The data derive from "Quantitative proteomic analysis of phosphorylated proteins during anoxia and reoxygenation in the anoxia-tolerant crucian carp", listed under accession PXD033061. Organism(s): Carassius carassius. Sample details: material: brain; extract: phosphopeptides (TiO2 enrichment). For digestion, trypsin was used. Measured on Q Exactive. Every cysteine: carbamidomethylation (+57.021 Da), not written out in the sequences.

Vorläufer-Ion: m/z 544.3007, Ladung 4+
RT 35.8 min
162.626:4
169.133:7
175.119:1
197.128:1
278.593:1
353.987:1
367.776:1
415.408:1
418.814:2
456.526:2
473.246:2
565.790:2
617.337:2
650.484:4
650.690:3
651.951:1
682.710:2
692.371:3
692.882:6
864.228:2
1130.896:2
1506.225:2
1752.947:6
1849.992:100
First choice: GAPVPSGPKPFAARPTAAASPAR (confidence 0.60)
Measured neutral mass: 2173.174 Da
Fragment ions: 175.119 (y1), 692.371 (y14^2), 1752.947 (y18), 1849.992 (y19), 617.337 (y19^3), 682.710 (y21^3), 169.133 (int(PV-28)), 197.128 (int(PV))